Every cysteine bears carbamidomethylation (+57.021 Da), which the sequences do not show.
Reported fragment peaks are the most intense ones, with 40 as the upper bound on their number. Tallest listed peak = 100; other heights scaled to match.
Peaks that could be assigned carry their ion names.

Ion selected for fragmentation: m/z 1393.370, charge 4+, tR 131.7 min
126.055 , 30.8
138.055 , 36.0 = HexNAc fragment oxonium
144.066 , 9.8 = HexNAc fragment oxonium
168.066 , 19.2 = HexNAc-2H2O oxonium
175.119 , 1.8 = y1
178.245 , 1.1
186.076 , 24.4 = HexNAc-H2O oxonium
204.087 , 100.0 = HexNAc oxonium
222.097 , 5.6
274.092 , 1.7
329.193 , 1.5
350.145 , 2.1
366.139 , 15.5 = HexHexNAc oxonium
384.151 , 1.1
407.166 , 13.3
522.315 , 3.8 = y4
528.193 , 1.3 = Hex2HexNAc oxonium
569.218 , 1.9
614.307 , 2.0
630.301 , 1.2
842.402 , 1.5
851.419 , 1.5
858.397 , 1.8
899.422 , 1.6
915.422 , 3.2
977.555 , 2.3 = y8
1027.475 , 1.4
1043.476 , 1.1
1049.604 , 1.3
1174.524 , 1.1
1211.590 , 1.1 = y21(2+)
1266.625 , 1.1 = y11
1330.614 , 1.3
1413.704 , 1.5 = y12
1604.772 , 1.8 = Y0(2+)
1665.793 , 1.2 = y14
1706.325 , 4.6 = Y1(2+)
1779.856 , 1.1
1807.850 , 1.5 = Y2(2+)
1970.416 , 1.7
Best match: INGTQICPNDLVAFHDFSSDLENVPHLR, glycosylated (about 2362 Da of glycan, composition uncertain), probability 0.90
Measured neutral mass: 5569.451 Da

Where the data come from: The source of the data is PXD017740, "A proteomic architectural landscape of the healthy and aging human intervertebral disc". The sample was obtained from Homo sapiens. Spatial proteomics of human lumbar intervertebral discs from a young and an aged cadaver, sampling 11 locations (outer and inner annulus fibrosus, nucleus pulposus and transition zone) across three disc levels to build a reference proteome and describe age-related changes. Experimental condition: material: intervertebral disc; extract: 4M guanidine hydrochloride extract, tryptic peptides; fraction: high pH reversed-phase fraction 2. The digestion used trypsin. Acquisition details: instrument Orbitrap Fusion Lumos, fragmentation HCD.